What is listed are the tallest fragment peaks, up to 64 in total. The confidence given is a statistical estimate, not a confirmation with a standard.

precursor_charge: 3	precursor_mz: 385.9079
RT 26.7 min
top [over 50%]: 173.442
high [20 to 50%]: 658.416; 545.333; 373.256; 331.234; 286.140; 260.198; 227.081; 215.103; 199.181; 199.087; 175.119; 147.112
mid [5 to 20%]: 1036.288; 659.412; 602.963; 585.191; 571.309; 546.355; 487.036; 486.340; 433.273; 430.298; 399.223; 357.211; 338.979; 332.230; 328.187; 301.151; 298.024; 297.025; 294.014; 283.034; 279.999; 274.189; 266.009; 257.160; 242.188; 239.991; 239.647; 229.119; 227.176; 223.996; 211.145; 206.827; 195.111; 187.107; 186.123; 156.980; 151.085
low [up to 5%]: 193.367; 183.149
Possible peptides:
1. LKDVDVLVVR - 99%
Elemental formula: C52H94N14O15; Calculated mass: 1154.7023 Da; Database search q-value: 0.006; Protein match: D-3-phosphoglycerate dehydrogenase (serA, Q18AJ3); Position in protein: 39-48; Taxon: Clostridioides difficile; Neutral mass: 1154.702 Da
Annotated peaks: 373.26 -> y3, 175.12 -> y1, 486.34 -> y4, 274.19 -> y2, 257.16 -> y2-NH3, 571.31 -> b5, 357.21 -> b3, 242.19 -> b2

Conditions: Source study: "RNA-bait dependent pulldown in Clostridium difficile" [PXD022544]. Sample species: Clostridioides difficile 630. The sample: strain: 630; material: cell lysate; extract: RNA-bait pull-down eluate (streptavidin beads). The proteins were cleaved with trypsin. Tandem mass spectra were obtained on Orbitrap Fusion by means of HCD fragmentation.